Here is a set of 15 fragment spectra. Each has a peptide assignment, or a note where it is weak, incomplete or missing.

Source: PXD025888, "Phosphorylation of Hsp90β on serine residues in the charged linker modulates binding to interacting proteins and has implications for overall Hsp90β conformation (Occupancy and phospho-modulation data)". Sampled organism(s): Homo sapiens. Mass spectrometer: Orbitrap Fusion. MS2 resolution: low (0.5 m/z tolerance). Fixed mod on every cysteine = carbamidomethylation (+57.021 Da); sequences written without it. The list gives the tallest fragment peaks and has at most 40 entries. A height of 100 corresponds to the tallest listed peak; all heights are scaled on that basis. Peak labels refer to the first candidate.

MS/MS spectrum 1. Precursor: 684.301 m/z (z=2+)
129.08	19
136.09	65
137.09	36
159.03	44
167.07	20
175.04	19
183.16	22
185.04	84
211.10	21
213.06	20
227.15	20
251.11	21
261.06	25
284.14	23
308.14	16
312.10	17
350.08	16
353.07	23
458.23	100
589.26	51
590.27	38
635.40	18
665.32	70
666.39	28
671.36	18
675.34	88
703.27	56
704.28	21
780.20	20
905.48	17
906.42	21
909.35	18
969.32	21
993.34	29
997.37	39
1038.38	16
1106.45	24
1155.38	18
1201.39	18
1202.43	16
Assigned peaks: 136.09 is imm. Y; 159.03 is imm. W; 167.07 is y1-H2O; 185.04 is y1; 312.10 is b2-H2O; 665.32 is y4; 666.39 is y4 13C; 675.34 is precursor-H2O²⁺; 703.27 is b5; 704.28 is b5 13C; 780.20 is y5; 909.35 is y6; 997.37 is b7; 1038.38 is y7; 1201.39 is y8; 1202.43 is y8 13C
Potential peptides:
1) R(+10)YEEDMYWR(+10) (prob. 0.99)
PTMs: a heavy SILAC label on R1 and a heavy SILAC label on R9; Matched intensity: 49%; Cleavages seen: 7 of 8; Species: Homo sapiens

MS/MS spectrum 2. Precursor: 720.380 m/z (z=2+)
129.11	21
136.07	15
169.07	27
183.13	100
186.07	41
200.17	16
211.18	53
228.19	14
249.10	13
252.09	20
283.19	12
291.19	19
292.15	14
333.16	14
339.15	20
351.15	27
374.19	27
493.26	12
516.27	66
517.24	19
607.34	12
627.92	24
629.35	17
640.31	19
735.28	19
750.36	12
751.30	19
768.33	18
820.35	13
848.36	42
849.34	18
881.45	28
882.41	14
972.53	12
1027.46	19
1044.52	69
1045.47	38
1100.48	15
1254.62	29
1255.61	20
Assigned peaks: 136.07 is imm. Y; 169.07 is b2-NH3; 186.07 is b2; 283.19 is b3; 292.15 is y2; 493.26 is y4; 627.92 is y10²⁺; 640.31 is y5; 750.36 is y6-H2O; 751.30 is y6-NH3; 768.33 is y6; 881.45 is y7; 882.41 is y7 13C; 1027.46 is y8-NH3; 1044.52 is y8; 1045.47 is y8 13C; 1254.62 is y10; 1255.61 is y10 13C
Potential peptides:
1) GQPIYIQFSNHK(+8) (prob. 0.99)
PTMs: a heavy SILAC label on K12; Matched intensity: 43%; Cleavages seen: 8 of 11; Species: Homo sapiens

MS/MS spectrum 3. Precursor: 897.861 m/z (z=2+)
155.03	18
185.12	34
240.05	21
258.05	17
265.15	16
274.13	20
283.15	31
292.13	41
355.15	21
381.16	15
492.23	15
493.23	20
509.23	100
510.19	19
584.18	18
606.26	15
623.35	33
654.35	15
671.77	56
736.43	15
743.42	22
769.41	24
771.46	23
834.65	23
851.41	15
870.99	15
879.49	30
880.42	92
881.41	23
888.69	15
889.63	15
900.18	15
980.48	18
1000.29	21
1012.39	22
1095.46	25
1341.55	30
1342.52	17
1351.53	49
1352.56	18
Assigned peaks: 155.03 is y1; 258.05 is b3-H3PO4; 265.15 is y2-H2O; 283.15 is y2; 492.23 is y4-NH3; 509.23 is y4; 510.19 is y4 13C; 606.26 is y5-NH3; 623.35 is y5; 736.43 is y6; 851.41 is y7; 888.69 is precursor-H2O²⁺; 980.48 is y8; 1095.46 is y9
Potential peptides:
1) TS(ph)STNEDEDLNPEQK(+8) (prob. 0.45)
2) TSS(ph)TNEDEDLNPEQK(+8) (prob. 0.35)
3) T(ph)SSTNEDEDLNPEQK(+8) (prob. 0.10)
4) TSST(ph)NEDEDLNPEQK(+8) (prob. 0.10)
Species: Homo sapiens

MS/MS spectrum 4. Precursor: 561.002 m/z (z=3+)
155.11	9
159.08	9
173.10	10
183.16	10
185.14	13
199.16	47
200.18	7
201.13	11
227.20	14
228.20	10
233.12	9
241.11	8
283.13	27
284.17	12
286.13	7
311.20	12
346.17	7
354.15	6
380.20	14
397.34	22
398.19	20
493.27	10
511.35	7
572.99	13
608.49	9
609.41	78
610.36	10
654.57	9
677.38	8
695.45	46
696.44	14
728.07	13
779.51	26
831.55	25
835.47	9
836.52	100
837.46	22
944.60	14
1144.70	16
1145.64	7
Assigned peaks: 155.11 is y1; 199.16 is a2; 227.20 is b2; 284.17 is y2; 346.17 is a3; 380.20 is y3-H2O; 398.19 is y3; 493.27 is y4-H2O; 511.35 is y4; 572.99 is y10²⁺; 654.57 is y11²⁺; 677.38 is y6-H2O; 695.45 is y6; 696.44 is y6 13C; 728.07 is y12²⁺; 831.55 is y7; 944.60 is y8; 1144.70 is y10; 1145.64 is y10 13C
Potential peptides:
1) IIFYSLIK(+8)PSINEK(+8) (prob. 0.99)
PTMs: a heavy SILAC label on K8 and a heavy SILAC label on K14; Matched intensity: 42%; Cleavages seen: 10 of 13; Species: Homo sapiens

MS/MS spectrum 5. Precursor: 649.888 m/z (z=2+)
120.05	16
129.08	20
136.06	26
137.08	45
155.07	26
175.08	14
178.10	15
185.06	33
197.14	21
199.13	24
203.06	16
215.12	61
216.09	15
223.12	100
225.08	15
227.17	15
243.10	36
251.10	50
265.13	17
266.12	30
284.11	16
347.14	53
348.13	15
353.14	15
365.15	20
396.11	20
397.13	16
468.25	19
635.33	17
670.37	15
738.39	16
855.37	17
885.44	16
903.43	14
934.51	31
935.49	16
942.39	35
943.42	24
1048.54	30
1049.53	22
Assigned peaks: none
Potential peptides: none found

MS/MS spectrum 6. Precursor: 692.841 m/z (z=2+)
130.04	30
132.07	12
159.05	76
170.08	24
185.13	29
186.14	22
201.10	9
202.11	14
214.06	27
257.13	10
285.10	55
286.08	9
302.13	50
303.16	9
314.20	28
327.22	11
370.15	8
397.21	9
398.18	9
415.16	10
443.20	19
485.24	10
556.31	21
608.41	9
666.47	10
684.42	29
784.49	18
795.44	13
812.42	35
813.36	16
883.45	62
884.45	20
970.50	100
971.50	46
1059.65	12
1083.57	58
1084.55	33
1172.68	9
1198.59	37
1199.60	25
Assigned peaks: 185.13 is y1; 302.13 is b2; 314.20 is y2; 397.21 is b3-H2O; 415.16 is b3; 443.20 is y3; 556.31 is y4; 795.44 is y6-NH3; 812.42 is y6; 813.36 is y6 13C; 883.45 is y7; 884.45 is y7 13C; 970.50 is y8; 971.50 is y8 13C; 1083.57 is y9; 1084.55 is y9 13C; 1198.59 is y10; 1199.60 is y10 13C
Potential peptides:
1) WDLSAQQIEER(+10) (prob. 0.99)
PTMs: a heavy SILAC label on R11; Matched intensity: 59%; Cleavages seen: 9 of 10; Species: Homo sapiens

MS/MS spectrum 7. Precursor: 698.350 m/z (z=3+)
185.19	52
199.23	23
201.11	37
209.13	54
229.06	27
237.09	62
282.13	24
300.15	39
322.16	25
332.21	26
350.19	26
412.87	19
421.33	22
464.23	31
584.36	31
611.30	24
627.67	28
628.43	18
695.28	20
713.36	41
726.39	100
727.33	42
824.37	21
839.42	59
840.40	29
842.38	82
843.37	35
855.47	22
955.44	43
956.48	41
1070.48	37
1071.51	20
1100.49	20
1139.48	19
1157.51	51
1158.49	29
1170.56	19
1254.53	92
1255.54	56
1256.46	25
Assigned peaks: 185.19 is y1; 209.13 is a2; 237.09 is b2; 322.16 is y2; 332.21 is b3-H2O; 350.19 is b3; 421.33 is y3; 464.23 is b4; 584.36 is y4; 611.30 is b5; 627.67 is y10²⁺; 695.28 is y5-H2O; 713.36 is y5; 726.39 is b6; 727.33 is b6 13C; 824.37 is y6-H2O; 839.42 is b7; 840.40 is b7 13C; 842.38 is y6; 843.37 is y6 13C; 955.44 is y7; 1070.48 is y8; 1071.51 is y8 13C; 1139.48 is y9-H2O; 1157.51 is y9; 1158.49 is y9 13C; 1254.53 is y10; 1255.54 is y10 13C
Potential peptides:
1) HVINFDLPSDIEEYVHR(+10) (prob. 0.99)
PTMs: a heavy SILAC label on R17; Matched intensity: 79%; Cleavages seen: 15 of 16

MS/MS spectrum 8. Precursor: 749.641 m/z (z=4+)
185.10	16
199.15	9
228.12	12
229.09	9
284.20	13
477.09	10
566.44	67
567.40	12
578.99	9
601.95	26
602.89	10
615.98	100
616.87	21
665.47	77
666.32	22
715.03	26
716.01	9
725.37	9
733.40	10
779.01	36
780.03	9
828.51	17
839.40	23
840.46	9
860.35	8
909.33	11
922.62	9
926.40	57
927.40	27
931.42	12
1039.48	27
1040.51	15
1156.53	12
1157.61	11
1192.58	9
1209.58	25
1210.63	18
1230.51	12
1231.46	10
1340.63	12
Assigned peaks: none
Potential peptides: unidentified

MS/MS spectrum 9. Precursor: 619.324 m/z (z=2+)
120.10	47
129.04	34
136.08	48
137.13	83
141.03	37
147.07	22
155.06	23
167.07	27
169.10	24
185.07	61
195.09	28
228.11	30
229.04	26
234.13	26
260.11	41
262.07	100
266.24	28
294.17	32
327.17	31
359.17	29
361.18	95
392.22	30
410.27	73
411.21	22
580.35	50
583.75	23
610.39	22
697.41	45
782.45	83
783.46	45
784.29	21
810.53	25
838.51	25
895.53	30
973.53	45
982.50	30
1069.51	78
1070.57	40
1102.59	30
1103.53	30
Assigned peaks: 141.03 is a2; 167.07 is y1-H2O; 169.10 is b2; 185.07 is y1; 228.11 is a3; 392.22 is y3-H2O; 410.27 is y3; 411.21 is y3 13C; 580.35 is y5; 583.75 is y11²⁺; 610.39 is precursor-H2O²⁺; 782.45 is y7; 783.46 is y7 13C; 810.53 is b9-H2O; 895.53 is y8; 982.50 is y9; 1069.51 is y10; 1070.57 is y10 13C
Potential peptides:
1) APSSLSDAVPQR(+10) (prob. 0.99)
PTMs: a heavy SILAC label on R12; Matched intensity: 45%; Cleavages seen: 8 of 11; Species: Homo sapiens

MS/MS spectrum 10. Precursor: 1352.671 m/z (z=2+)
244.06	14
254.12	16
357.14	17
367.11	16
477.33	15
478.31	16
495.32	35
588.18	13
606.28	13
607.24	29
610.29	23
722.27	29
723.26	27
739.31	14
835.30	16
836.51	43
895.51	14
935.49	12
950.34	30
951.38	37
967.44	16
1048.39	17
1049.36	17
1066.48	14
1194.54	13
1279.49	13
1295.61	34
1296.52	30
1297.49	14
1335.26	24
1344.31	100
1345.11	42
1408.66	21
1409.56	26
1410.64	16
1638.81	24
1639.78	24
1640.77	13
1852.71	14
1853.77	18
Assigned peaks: 254.12 is y2; 367.11 is y3; 477.33 is y4-H2O; 478.31 is y4-NH3; 495.32 is y4; 606.28 is b5-H2O; 607.24 is b5-NH3; 610.29 is y5; 722.27 is b6-NH3; 739.31 is b6; 835.30 is b7-NH3; 836.51 is y7; 950.34 is b8-NH3; 951.38 is y8; 967.44 is b8; 1048.39 is b9-H2O; 1066.48 is b9; 1194.54 is y10; 1279.49 is b11-NH3; 1295.61 is y11; 1408.66 is y12; 1409.56 is b12; 1410.64 is b12 13C; 1638.81 is y14; 1639.78 is y14 13C
Potential peptides:
1) QEDK(+8)DDLDVTELTNEDLLDQLVK(+8) (prob. 0.99)
PTMs: a heavy SILAC label on K4 and a heavy SILAC label on K23; Matched intensity: 60%; Cleavages seen: 12 of 22; Species: Homo sapiens

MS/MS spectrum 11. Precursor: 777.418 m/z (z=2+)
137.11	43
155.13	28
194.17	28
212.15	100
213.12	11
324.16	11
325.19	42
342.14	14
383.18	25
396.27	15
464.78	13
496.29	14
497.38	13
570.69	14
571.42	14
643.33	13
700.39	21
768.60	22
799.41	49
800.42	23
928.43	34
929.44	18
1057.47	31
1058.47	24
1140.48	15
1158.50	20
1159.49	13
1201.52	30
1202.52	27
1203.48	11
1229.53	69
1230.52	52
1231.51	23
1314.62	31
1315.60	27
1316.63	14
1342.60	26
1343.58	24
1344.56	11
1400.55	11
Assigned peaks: 137.11 is y1-H2O; 155.13 is y1; 194.17 is y2-H2O; 212.15 is y2; 325.19 is y3; 383.18 is b3; 396.27 is y4; 464.78 is b8²⁺; 496.29 is b4; 643.33 is b5; 700.39 is b6; 768.60 is precursor-H2O²⁺; 799.41 is b7; 800.42 is b7 13C; 928.43 is b8; 929.44 is b8 13C; 1057.47 is b9; 1140.48 is b10-H2O; 1158.50 is b10; 1159.49 is b10 13C; 1201.52 is a11; 1229.53 is b11; 1230.52 is b11 13C; 1314.62 is a12; 1342.60 is b12; 1343.58 is b12 13C
Potential peptides:
1) R(+10)TDIFGVEETAIGK(+8) (prob. 0.99)
PTMs: a heavy SILAC label on R1 and a heavy SILAC label on K14; Matched intensity: 78%; Cleavages seen: 11 of 13; Species: Homo sapiens

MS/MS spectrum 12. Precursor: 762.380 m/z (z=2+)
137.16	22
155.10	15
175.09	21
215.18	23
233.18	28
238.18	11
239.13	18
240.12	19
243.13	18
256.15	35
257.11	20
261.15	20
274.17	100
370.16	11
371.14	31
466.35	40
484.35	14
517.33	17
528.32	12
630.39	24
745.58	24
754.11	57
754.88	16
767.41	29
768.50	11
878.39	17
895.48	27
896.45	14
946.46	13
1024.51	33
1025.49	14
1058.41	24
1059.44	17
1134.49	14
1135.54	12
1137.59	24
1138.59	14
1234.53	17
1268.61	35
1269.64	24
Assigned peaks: none
Potential peptides: unidentified

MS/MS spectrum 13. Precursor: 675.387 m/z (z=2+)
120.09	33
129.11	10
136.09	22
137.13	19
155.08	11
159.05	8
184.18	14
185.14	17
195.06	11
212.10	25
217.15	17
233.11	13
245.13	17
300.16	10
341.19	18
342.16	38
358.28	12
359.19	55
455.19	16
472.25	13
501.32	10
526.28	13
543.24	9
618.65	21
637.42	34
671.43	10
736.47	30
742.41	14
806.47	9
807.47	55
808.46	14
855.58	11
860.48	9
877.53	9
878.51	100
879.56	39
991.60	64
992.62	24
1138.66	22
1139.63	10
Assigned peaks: 120.09 is imm. F; 155.08 is y1; 184.18 is a2; 195.06 is b2-NH3; 212.10 is b2; 341.19 is b3-H2O; 342.16 is b3-NH3; 359.19 is b3; 455.19 is b4-NH3; 472.25 is b4; 526.28 is b5-NH3; 543.24 is b5; 618.65 is y11²⁺; 637.42 is y5; 736.47 is y6; 807.47 is y7; 808.46 is y7 13C; 860.48 is y8-H2O; 878.51 is y8; 879.56 is y8 13C; 991.60 is y9; 992.62 is y9 13C; 1138.66 is y10; 1139.63 is y10 13C
Potential peptides:
1) NPFLAAVTTNR(+10)K(+8) (prob. 0.99)
PTMs: a heavy SILAC label on R11 and a heavy SILAC label on K12; Matched intensity: 76%; Cleavages seen: 8 of 11; Species: Homo sapiens

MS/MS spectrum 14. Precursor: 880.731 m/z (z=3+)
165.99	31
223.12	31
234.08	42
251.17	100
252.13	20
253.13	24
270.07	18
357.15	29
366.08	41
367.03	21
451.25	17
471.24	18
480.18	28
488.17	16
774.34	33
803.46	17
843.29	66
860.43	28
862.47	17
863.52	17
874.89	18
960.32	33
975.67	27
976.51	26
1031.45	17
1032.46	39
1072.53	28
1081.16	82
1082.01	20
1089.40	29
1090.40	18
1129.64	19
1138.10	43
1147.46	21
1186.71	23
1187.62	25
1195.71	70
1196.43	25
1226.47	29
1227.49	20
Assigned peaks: 223.12 is a2; 251.17 is b2; 253.13 is y2-NH3; 270.07 is y2; 357.15 is y3; 366.08 is b3; 471.24 is y4-NH3; 480.18 is b4; 488.17 is y4; 774.34 is y7; 803.46 is y14²⁺; 843.29 is y22³⁺; 874.89 is precursor-H2O³⁺; 960.32 is y9; 975.67 is b17-H2O²⁺ or y17²⁺; 1032.46 is y18²⁺; 1081.16 is y19²⁺; 1089.40 is y10; 1090.40 is y10 13C; 1138.10 is y20²⁺; 1195.71 is y21²⁺; 1226.47 is y11; 1227.49 is y11 13C
Potential peptides:
1) LHDNPLTDENK(+8)EHEADTANMSDK(+8) (prob. 0.99)
PTMs: a heavy SILAC label on K11 and a heavy SILAC label on K23; Matched intensity: 68%; Cleavages seen: 13 of 22; Species: Homo sapiens

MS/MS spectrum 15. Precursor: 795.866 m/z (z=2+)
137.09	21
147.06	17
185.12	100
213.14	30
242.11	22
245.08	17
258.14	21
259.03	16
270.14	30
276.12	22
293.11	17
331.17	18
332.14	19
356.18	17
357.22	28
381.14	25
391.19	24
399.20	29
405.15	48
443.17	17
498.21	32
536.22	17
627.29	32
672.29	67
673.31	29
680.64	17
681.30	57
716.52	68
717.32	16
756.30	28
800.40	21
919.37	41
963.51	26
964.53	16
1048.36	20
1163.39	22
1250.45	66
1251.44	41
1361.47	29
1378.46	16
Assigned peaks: 137.09 is y1-H2O; 185.12 is a2; 213.14 is b2; 270.14 is y2; 381.14 is y3-H2O; 399.20 is y3; 498.21 is y4; 627.29 is y5; 672.29 is b6; 673.31 is b6 13C; 756.30 is y6; 919.37 is y7; 1048.36 is y8; 1163.39 is y9; 1250.45 is y10; 1251.44 is y10 13C; 1361.47 is y11-NH3; 1378.46 is y11
Potential peptides:
1) VLQSDEYEEVEDK(+8) (prob. 0.99)
PTMs: a heavy SILAC label on K13; Matched intensity: 55%; Cleavages seen: 10 of 12; Species: Homo sapiens